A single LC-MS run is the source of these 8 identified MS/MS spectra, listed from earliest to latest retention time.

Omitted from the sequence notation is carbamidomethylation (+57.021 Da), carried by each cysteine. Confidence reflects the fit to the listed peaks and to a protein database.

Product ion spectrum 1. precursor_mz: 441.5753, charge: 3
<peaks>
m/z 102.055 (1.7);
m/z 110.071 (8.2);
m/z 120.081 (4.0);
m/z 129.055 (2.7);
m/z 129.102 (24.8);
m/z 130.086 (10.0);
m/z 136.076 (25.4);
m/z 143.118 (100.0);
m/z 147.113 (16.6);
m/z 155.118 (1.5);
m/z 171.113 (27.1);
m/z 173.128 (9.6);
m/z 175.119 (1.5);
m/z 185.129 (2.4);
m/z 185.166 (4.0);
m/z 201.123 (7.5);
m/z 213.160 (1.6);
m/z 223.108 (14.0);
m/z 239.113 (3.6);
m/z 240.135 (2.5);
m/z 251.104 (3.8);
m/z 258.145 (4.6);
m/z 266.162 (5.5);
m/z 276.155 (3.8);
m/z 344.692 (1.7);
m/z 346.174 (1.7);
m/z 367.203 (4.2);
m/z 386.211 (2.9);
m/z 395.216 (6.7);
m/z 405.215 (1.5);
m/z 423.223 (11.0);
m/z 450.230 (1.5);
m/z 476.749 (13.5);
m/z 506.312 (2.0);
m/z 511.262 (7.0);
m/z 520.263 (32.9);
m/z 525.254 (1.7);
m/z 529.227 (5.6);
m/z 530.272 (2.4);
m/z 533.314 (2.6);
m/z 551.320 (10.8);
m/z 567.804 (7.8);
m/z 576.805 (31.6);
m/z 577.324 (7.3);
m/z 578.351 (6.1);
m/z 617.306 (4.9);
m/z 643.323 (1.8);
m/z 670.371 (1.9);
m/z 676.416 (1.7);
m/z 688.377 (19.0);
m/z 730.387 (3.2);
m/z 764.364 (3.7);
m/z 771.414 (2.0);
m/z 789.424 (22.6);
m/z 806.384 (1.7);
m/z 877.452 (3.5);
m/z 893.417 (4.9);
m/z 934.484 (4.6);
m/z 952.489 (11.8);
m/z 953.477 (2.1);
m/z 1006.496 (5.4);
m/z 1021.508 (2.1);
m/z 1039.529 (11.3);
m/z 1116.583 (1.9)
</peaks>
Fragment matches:
  147.113 y1
  276.155 y2
  423.223 y3
  551.320 y4
  688.377 y5
  344.692 y5^2
  789.424 y6
  395.216 y6^2
  952.489 y7
  476.749 y7^2
  1039.529 y8
  520.263 y8^2
  576.805 y9^2
  171.113 b2
  129.102 y1-H2O
  130.086 y1-NH3
  258.145 y2-H2O
  405.215 y3-H2O
  670.371 y5-H2O
  771.414 y6-H2O
  386.211 y6-H2O^2
  934.484 y7-H2O
  1021.508 y8-H2O
  511.262 y8-H2O^2
  567.804 y9-H2O^2
  143.118 a2
  173.128 internal LS-CO
  185.166 internal VL-CO
  201.123 internal LS
  213.160 internal VL
  223.108 internal SY-CO
  239.113 internal TH
  251.104 internal SY
  266.162 internal HK
  530.272 internal YTHK
  102.055 immonium E
  110.071 immonium H
  120.081 immonium F
  136.076 immonium Y
Best match: AVLSYTHKFEK
Probability correct: 0.99

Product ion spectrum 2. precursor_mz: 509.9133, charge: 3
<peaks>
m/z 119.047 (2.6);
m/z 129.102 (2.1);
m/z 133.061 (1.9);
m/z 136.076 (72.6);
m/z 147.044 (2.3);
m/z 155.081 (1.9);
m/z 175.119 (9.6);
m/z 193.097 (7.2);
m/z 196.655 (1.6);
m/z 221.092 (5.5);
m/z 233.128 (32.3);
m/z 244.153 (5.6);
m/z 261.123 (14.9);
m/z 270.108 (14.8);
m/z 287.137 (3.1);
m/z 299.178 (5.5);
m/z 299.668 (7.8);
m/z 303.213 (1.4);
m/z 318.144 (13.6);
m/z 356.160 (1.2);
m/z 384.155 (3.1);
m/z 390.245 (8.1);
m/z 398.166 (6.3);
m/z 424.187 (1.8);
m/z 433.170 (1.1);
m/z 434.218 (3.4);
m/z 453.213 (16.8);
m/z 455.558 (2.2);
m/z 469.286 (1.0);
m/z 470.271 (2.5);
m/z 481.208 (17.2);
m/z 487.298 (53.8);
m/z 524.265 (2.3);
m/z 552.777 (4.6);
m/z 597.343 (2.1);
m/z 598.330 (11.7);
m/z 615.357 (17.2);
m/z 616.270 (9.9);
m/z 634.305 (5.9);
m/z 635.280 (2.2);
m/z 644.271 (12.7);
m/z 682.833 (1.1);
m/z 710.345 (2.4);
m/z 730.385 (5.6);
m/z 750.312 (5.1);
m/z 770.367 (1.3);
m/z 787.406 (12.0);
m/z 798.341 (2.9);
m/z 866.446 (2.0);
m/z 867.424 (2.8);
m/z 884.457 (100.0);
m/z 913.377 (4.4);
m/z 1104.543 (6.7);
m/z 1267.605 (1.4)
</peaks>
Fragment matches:
  175.119 y1
  303.213 y2
  390.245 y3
  487.298 y4
  244.153 y4^2
  615.357 y5
  730.385 y6
  787.406 y7
  884.457 y8
  524.265 y9^2
  1104.543 y10
  552.777 y10^2
  1267.605 y11
  634.305 y11^2
  682.833 y12^2
  455.558 y12^3
  261.123 b2
  424.187 b3
  481.208 b4
  644.271 b5
  798.341 b7
  913.377 b8
  469.286 y4-H2O
  470.271 y4-NH3
  597.343 y5-H2O
  598.330 y5-NH3
  299.178 y5-H2O^2
  299.668 y5-NH3^2
  866.446 y8-H2O
  867.424 y8-NH3
  434.218 y8-NH3^2
  233.128 a2
  453.213 a4
  155.081 internal PG
  193.097 internal YG-CO
  221.092 internal YG
  270.108 internal PGD
  318.144 internal PYG
  384.155 internal YGY
  398.166 internal PGDQ
  433.170 internal YPGD
  635.280 internal PYGYPG
  136.076 immonium Y
Best match: YPYGYPGDQPSKR
Probability correct: 0.99

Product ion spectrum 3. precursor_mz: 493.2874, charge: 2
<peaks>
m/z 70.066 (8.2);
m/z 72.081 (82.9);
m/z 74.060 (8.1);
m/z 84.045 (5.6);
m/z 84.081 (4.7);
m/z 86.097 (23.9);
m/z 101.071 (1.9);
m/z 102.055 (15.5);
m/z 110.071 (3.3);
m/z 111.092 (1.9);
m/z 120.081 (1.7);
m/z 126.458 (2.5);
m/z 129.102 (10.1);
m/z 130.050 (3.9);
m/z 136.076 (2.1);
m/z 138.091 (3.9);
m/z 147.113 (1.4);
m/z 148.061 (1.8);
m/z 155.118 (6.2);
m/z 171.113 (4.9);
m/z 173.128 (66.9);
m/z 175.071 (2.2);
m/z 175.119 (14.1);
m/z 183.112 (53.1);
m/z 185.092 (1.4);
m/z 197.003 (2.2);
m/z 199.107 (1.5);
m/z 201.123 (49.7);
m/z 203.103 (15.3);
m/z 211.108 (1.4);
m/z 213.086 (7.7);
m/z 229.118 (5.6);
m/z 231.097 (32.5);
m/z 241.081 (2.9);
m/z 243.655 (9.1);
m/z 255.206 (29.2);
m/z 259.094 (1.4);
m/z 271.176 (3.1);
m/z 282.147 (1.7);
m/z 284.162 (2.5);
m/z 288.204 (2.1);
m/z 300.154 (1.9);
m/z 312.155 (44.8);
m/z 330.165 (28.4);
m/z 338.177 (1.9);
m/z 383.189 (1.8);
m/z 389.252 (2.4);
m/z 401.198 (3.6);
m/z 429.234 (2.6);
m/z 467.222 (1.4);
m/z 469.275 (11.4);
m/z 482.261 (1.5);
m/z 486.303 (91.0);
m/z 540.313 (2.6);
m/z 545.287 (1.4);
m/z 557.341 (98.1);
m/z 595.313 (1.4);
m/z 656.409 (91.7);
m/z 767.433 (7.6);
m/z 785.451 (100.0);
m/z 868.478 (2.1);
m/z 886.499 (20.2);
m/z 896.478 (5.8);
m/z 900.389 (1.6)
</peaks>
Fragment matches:
  175.119 y1
  288.204 y2
  389.252 y3
  486.303 y4
  243.655 y4^2
  557.341 y5
  656.409 y6
  785.451 y7
  886.499 y8
  201.123 b2
  330.165 b3
  429.234 b4
  271.176 y2-NH3
  469.275 y4-NH3
  540.313 y5-NH3
  183.112 b2-H2O
  312.155 b3-H2O
  482.261 b5-H2O
  173.128 a2
  171.113 internal VA
  199.107 internal PT
  203.103 internal TE-CO
  211.108 internal EV-H2O
  213.086 internal TE-H2O
  229.118 internal EV
  231.097 internal TE
  282.147 internal EVA-H2O
  300.154 internal EVA
  70.066 immonium P
  72.081 immonium V
  74.060 immonium T
  84.045 immonium E-H2O
  86.097 immonium L/I
  102.055 immonium E
Best match: VTEVAPTLR
Probability correct: 0.99

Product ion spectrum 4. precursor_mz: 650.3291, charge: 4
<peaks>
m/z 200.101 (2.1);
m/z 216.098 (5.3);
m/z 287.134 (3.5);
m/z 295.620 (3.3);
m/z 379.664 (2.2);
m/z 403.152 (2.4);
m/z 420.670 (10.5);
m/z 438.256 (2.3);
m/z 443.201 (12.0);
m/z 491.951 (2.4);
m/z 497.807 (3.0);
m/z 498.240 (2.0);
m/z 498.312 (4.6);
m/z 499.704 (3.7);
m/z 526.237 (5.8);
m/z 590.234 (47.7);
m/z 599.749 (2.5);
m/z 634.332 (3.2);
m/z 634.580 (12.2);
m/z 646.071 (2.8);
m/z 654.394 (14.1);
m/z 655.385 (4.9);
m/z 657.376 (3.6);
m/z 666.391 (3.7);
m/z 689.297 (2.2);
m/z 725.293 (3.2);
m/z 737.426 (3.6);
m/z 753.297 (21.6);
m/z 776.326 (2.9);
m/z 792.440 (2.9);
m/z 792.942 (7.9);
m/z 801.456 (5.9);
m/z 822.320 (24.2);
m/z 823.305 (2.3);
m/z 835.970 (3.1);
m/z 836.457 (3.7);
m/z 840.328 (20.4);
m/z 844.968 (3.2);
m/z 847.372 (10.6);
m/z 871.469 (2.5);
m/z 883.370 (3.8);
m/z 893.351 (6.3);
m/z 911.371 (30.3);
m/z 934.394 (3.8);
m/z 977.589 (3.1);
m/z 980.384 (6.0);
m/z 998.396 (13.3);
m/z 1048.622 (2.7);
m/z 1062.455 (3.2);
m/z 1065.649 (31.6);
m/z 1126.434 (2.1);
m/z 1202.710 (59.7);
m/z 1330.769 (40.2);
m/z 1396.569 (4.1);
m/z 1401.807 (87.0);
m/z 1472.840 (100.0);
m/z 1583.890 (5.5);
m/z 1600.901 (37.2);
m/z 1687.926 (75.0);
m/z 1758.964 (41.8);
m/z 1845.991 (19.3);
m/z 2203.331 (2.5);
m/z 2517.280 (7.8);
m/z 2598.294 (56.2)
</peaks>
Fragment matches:
  654.394 y6
  497.807 y9^2
  1065.649 y10
  1202.710 y11
  1330.769 y12
  1401.807 y13
  1472.840 y14
  1600.901 y15
  1687.926 y16
  1758.964 y17
  1845.991 y18
  443.201 b4
  590.234 b5
  295.620 b5^2
  753.297 b6
  840.328 b7
  420.670 b7^2
  911.371 b8
  998.396 b9
  499.704 b9^2
  1396.569 b13
  977.589 y9-NH3
  1048.622 y10-NH3
  657.376 y12-NH3^2
  1583.890 y15-NH3
  792.440 y15-NH3^2
  871.469 y17-NH3^2
  526.237 b5-CH4SO
  689.297 b6-CH4SO
  776.326 b7-CH4SO
  822.320 b7-H2O
  823.305 b7-NH3
  847.372 b8-CH4SO
  893.351 b8-H2O
  934.394 b9-CH4SO
  980.384 b9-H2O
  1062.455 b10-CH4SO
  883.370 a8
  634.332 prec-CH4SO^4
  646.071 prec-NH3^4
  2598.294 prec
  200.101 internal QA
  216.098 internal SQ
  287.134 internal ASQ
Best match: RDNGM(+15.99)YSASQAAQHAALRPPLATR
Probability correct: 0.99

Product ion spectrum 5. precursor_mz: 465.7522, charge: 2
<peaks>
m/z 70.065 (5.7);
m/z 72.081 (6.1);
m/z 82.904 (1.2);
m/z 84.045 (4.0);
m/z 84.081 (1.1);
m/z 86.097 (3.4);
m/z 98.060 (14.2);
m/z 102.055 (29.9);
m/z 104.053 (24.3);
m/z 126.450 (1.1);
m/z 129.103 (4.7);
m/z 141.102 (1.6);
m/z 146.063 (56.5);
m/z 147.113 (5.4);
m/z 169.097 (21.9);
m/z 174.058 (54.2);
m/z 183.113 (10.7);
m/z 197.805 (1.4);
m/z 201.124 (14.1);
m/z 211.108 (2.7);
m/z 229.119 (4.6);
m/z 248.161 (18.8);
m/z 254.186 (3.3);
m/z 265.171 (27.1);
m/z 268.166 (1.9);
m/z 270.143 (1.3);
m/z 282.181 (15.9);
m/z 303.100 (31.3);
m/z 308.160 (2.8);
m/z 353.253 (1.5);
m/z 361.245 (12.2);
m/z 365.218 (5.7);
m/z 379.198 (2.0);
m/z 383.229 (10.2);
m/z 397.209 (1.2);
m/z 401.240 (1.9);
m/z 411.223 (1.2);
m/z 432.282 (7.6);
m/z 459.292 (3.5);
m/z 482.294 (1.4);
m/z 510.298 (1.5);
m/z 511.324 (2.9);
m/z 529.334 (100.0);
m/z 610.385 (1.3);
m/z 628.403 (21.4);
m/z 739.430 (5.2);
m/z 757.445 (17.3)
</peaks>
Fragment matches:
  147.113 y1
  248.161 y2
  361.245 y3
  432.282 y4
  529.334 y5
  265.171 y5^2
  628.403 y6
  757.445 y7
  174.058 b1
  303.100 b2
  129.103 y1-H2O
  511.324 y5-H2O
  739.430 y7-H2O
  146.063 a1
  141.102 internal PA-CO
  169.097 internal PA
  201.124 internal EV-CO
  211.108 internal EV-H2O
  229.119 internal EV
  268.166 internal VPA
  282.181 internal PAI
  383.229 internal PAIT
  397.209 internal EVPA
  70.065 immonium P
  72.081 immonium V
  84.045 immonium E-H2O
  84.081 immonium K-NH3
  86.097 immonium L/I
  102.055 immonium E
  104.053 immonium M
Best match: (+42.01)-MEVPAITK
Probability correct: 0.99

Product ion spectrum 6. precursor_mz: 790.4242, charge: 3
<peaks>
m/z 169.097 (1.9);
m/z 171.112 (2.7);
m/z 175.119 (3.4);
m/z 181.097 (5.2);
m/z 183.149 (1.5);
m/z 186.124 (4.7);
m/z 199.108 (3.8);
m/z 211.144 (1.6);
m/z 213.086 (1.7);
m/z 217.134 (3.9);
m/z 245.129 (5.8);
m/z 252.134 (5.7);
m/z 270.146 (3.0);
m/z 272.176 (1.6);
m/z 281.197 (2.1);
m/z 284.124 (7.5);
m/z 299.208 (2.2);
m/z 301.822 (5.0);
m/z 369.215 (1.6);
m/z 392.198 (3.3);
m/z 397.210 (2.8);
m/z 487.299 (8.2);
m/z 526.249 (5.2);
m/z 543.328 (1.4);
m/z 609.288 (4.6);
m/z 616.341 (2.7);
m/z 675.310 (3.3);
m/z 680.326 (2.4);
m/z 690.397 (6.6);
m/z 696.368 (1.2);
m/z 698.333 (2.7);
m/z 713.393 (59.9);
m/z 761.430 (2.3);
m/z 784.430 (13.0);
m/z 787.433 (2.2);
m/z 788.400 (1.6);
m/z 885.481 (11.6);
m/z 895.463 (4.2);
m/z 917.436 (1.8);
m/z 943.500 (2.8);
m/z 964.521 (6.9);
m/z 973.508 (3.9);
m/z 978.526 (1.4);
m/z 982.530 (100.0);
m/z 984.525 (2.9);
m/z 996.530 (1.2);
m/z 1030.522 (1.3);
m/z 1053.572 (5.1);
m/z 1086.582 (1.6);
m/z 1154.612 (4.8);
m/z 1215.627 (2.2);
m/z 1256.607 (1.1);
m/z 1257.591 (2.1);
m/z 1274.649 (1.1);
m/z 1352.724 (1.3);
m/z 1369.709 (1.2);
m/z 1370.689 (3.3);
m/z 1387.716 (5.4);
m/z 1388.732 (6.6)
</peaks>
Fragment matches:
  175.119 y1
  487.299 y5
  616.341 y6
  713.393 y7
  784.430 y8
  885.481 y9
  982.530 y10
  1053.572 y11
  1154.612 y12
  186.124 b2
  299.208 b3
  543.328 b5
  690.397 b6
  973.508 b9
  1086.582 b10
  1215.627 b11
  1387.716 b13
  696.368 y7-NH3
  964.521 y10-H2O
  169.097 b2-NH3
  281.197 b3-H2O
  1369.709 b13-H2O
  1370.689 b13-NH3
  171.112 internal PT-CO
  181.097 internal PT-H2O
  183.149 internal LP-CO
  199.108 internal PT
  211.144 internal LP
  217.134 internal PF-CO
  245.129 internal PF
  252.134 internal TAP-H2O
  270.146 internal TAP
  284.124 internal PAD
  392.198 internal PFF
  397.210 internal PADL
  526.249 internal PADLE
  675.310 internal PFFPAD
Best match: GKLPFFPADLETAPTAPEGAALR
Probability correct: 0.99

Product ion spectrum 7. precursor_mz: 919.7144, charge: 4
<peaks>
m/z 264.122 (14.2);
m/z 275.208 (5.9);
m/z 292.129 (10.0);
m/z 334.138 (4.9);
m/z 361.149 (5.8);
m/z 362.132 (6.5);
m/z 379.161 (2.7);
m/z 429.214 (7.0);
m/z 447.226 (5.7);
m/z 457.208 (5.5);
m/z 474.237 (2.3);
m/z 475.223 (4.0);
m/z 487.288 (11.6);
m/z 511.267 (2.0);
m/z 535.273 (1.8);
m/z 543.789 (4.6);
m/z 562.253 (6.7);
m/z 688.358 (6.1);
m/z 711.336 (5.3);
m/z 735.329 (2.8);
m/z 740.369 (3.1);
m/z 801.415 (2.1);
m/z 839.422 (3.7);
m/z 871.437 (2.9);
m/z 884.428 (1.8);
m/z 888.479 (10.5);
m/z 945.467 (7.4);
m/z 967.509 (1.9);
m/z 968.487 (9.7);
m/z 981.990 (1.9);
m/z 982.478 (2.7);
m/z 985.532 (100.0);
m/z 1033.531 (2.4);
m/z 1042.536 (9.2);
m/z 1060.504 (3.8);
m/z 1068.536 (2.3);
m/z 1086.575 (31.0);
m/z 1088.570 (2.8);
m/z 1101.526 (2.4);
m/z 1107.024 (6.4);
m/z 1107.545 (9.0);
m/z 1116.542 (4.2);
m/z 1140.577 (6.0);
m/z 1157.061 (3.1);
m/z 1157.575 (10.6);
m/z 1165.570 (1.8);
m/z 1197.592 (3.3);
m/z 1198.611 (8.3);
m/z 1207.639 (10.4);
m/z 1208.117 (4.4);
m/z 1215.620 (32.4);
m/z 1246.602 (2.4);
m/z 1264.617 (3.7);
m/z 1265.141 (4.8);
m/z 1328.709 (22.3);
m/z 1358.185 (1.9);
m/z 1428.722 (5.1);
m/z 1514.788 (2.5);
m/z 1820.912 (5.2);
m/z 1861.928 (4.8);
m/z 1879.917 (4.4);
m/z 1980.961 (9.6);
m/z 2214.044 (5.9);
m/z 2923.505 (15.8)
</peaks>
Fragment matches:
  275.208 y2
  487.288 y4
  688.358 y6
  888.479 y8
  985.532 y9
  1086.575 y10
  543.789 y10^2
  1215.620 y11
  1328.709 y12
  1514.788 y14
  2923.505 y26
  292.129 b2
  379.161 b3
  967.509 y9-H2O
  535.273 y10-NH3^2
  361.149 b3-H2O
  362.132 b3-NH3
  474.237 b4-H2O
  475.223 b4-NH3
  562.253 b5-NH3
  735.329 b7-H2O
  945.467 b9-H2O
  884.428 b16-NH3^2
  1879.917 b17-H2O
  1980.961 b18-H2O
  1116.542 b20-NH3^2
  1165.570 b21-H2O^2
  511.267 internal PLWN
Best match: QYSISSSPLWNPSHVTLTYSVLETPSLSNPDKK
Probability correct: 0.90

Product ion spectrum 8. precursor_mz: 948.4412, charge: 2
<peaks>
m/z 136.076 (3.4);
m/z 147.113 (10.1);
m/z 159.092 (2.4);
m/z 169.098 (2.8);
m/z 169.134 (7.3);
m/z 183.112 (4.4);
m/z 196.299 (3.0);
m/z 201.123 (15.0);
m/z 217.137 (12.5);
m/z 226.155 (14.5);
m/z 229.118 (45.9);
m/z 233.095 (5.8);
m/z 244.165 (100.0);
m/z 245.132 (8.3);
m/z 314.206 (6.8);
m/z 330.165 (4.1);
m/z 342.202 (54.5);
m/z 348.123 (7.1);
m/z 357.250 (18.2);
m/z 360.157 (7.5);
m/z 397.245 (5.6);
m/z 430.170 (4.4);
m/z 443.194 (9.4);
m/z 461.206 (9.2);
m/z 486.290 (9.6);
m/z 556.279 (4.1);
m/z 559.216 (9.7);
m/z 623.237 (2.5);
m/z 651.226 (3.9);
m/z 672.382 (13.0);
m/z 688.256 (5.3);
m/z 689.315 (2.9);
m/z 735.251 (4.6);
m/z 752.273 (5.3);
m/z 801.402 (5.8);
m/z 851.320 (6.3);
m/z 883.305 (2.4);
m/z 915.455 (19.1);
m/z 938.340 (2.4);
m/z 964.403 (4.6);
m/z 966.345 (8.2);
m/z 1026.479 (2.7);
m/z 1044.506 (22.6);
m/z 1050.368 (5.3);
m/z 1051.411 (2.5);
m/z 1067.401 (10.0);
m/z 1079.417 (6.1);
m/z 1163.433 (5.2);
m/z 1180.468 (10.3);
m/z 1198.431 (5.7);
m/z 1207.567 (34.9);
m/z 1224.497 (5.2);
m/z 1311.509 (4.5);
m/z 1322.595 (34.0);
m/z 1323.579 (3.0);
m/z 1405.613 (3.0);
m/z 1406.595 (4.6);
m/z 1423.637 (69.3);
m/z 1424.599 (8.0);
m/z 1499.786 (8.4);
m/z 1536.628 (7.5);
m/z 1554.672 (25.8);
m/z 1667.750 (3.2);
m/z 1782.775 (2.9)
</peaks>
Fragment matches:
  147.113 y1
  244.165 y2
  357.250 y3
  486.290 y4
  672.382 y5
  801.402 y6
  915.455 y7
  1044.506 y8
  1207.567 y9
  1322.595 y10
  1423.637 y11
  1554.672 y12
  1667.750 y13
  1782.775 y14
  229.118 b2
  342.202 b3
  689.315 b6
  1224.497 b10
  226.155 y2-H2O
  1026.479 y8-H2O
  1405.613 y11-H2O
  1406.595 y11-NH3
  556.279 b5-H2O
  201.123 a2
  314.206 a3
  217.137 internal IM-CO
  233.095 internal MT
  245.132 internal IM
  348.123 internal MTD
  360.157 internal DIM
  430.170 internal NEW
  461.206 internal DIMT
  559.216 internal ENEW
  136.076 immonium Y
  159.092 immonium W
Best match: IDIMTDYENEWEIPK
Probability correct: 0.99

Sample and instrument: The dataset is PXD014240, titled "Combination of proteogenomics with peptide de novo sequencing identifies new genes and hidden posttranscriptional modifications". The analysed material came from Sordaria macrospora. Experimental condition: strain: R19027 (wild type); genotype: wild type; genome: PRJNA391581; material: mycelium; time: 7 days; medium: BMM liquid medium; method: trypsin digestion, pH 8. The proteins were cleaved with trypsin.